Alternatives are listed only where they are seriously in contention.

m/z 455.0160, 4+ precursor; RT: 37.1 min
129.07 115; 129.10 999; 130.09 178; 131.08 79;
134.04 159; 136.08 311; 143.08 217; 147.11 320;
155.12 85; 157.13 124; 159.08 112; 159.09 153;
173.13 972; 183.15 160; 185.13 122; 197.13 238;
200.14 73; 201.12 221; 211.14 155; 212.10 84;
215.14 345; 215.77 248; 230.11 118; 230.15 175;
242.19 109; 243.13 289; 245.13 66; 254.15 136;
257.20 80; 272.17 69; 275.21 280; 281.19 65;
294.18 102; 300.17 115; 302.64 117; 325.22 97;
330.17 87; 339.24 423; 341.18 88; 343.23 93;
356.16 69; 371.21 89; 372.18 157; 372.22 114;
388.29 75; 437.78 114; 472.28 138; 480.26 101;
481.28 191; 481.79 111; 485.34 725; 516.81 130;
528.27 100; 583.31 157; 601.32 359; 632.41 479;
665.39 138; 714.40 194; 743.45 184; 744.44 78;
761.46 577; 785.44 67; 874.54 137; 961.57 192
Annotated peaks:
147.11 y1
275.21 y2
388.29 y3
485.34 y4
632.41 y5
761.46 y6
874.54 y7
437.78 y7++
961.57 y8
516.81 y9++
230.15 b2
343.23 b3
472.28 b4
601.32 b5
714.40 b6
785.44 b7
129.10 y1-H2O
130.09 y1-NH3
257.20 y2-H2O
743.45 y6-H2O
372.22 y6-H2O++
325.22 b3-H2O
583.31 b5-H2O
212.10 int. AAS-H2O
230.11 int. AAS
330.17 int. SIE
339.24 int. PLK
372.18 int. IEE
What it could be:
* TKIEELAASIEFPLKK, 99%
PTMs: none | Mass error: +0.2 ppm | Bonds covered: 14 of 15 | Protein match: CAAX prenyl protease (EmuJ_001023600, A0A068YDB6) | Location: 241-256 | Taxon: Echinococcus multilocularis | Precursor neutral mass: 1816.035 Da | Residues the ladder does not order: T1-K2

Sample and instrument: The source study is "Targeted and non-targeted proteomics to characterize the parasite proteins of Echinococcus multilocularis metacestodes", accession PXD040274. Biological source: Echinococcus multilocularis. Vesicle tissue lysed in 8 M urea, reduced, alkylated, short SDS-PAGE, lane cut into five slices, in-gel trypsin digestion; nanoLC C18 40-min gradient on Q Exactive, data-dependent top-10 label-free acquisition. Recorded for this sample: material: metacestode vesicle tissue; method: nanoLC C18, Q Exactive, data-dependent label-free. The digesting enzyme was trypsin. Ion dissociation was performed by HCD.